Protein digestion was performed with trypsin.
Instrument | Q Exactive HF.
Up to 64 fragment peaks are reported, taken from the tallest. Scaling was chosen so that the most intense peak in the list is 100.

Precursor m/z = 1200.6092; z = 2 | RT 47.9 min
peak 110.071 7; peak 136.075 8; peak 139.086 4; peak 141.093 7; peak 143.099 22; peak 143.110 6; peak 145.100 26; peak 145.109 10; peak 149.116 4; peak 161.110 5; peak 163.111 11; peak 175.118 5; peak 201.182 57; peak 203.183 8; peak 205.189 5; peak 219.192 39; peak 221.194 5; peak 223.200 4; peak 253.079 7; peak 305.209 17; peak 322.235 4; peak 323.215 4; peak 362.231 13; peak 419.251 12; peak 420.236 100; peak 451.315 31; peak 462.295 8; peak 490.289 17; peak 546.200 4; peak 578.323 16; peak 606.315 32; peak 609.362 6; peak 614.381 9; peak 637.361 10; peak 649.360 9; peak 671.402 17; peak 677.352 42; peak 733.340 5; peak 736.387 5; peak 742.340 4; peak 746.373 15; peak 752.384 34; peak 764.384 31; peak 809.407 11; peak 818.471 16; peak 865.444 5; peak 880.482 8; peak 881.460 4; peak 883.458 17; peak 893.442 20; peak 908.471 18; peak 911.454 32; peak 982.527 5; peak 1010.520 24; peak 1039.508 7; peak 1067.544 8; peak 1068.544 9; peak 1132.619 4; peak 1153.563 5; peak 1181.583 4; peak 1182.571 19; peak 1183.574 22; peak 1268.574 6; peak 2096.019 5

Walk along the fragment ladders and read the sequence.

The precursor, m/z 1200.6092 with charge state 2+, has neutral mass 2399.204 Da.

y series read C-terminus first; origin at water plus a proton (19.018):
y1 451.315: +432.297 = K(+304.21)
y2 614.381: +163.066 = Y
y3 671.402: +57.021 = G
y4 818.471: +147.069 = F
y 1132.619: +314.148 = a gap that may be Q + W (this step gives no order)
Beyond the last y ion, up to the whole peptide (MH+): 1267.59 = unidentified residues

Reading the b ions from the N-terminus, with a proton (1.007) as the start:
b1 362.231: +361.224 = G with the terminal +304.21
b2 419.251: +57.020 = G
b3 490.289: +71.038 = A
b4 637.361: +147.072 = F
b5 752.384: +115.023 = D
b6 809.407: +57.023 = G
b7 908.471: +99.064 = V
b8 1039.508: +131.037 = M
b9 1153.563: +114.055 = N
b10 1268.574: +115.011 = D

The steps fix (itraq8)-GGAFDGVMND(314.148 Da)FGYK(itraq8), where a mass stands for residues that they leave open.

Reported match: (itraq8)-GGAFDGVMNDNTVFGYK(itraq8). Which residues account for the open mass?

The gap of 314.148 is NTV, calculated 314.159.
Total: 2399.204 Da calculated, 2399.204 Da from the precursor.

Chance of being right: 99%
Peak assignments: 752.384 = b5; 451.315 = y1; 908.471 = b7; 671.402 = y3; 305.209 = tag ion; 490.289 = b3; 818.471 = y4; 362.231 = b1; 419.251 = b2; 809.407 = b6; 637.361 = b4; 614.381 = y2; 136.075 = immonium Y; 880.482 = a7; 462.295 = a3; 1039.508 = b8; 1268.574 = b10; 609.362 = a4; 1153.563 = b9; 1132.619 = y7